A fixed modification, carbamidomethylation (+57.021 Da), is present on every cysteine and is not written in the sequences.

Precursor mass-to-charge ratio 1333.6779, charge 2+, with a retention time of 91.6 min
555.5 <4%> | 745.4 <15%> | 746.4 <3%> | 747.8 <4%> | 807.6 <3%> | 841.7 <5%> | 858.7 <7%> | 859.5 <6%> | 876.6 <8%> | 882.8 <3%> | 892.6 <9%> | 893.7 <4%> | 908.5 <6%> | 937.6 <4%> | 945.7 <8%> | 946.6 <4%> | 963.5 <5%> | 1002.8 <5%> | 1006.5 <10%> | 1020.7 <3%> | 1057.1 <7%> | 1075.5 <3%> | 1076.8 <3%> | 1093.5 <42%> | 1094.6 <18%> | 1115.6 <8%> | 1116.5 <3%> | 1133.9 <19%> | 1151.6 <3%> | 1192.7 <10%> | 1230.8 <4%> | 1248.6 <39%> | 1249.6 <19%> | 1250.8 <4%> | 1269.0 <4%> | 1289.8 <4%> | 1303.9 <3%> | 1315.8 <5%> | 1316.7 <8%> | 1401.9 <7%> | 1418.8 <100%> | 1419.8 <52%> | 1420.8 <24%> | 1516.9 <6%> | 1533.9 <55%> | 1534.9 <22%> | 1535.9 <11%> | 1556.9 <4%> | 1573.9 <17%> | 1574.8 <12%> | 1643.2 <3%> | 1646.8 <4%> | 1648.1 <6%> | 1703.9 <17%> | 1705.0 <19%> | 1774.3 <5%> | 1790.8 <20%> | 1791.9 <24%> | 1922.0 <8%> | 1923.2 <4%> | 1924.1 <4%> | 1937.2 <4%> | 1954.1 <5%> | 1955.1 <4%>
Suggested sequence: NLITLTGYSGLDPEVSNFGNQAISR, very strong, 99%
Theoretical neutral mass: 2665.3348 Da | Source protein: TonB-dependent receptor (MXAN_4746, Q1D365) | Neutral mass: 2665.341 Da
Explained peaks: y7 (745.4); y8 (892.6); y9 (1006.5); y10 (1093.5); y11 (1192.7); y13 (1418.8); y14 (1533.9); y15 (1646.8); y16 (1703.9); y17 (1790.8); y18 (1954.1); b5 (555.5); b8 (876.6); b9 (963.5); b10 (1020.7); b11 (1133.9); b12 (1248.6); b15 (1573.9); b18 (1922.0); y10-18 (1075.5); b8-18 (858.7); b9-18 (945.7); b10-18 (1002.8); b11-18 (1115.6); b12-18 (1230.8); b15-17 (1556.9); y7 iso1 (746.4); y8 iso1 (893.7); y10 iso1 (1094.6); b11-18 iso1 (1116.5); b12 iso1 (1249.6); y13 iso1 (1419.8); y14 iso1 (1534.9); b15 iso1 (1574.8); y16 iso1 (1705.0); y17 iso1 (1791.9); b18 iso1 (1923.2); y18 iso1 (1955.1)

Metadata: The sample was obtained from Myxococcus xanthus DK 1622. Proteomics of Myxococcus xanthus colony boundaries formed between wild-type DK1622 and the incompatible immunity mutant ΔMXAN_0049 on agar plates. Cells from the boundary zone are compared with cells from non-boundary interaction zones (DK1622 against DK1622 and ΔMXAN_0049 against ΔMXAN_0049), with three biological replicates each. Colony cells at interaction zone scraped from CTT agar, sonicated in PBS, reduced/alkylated, filter desalted, trypsin in-solution digest, ZipTip C18; nano-LC C18 (Reprosil) 120 min gradient, LTQ Orbitrap Velos Pro, DDA top10 CID. Recorded for this sample: strain: DK1622; material: colony cells from interaction zone; medium: CTT agar (1.5%); pairing: wild type with wild type (non-boundary); genotype: wild type. For digestion, trypsin was used. The instrument in this experiment was LTQ Orbitrap Velos; ions were fragmented by CID. The fragment scans are low resolution (about ±0.5 m/z).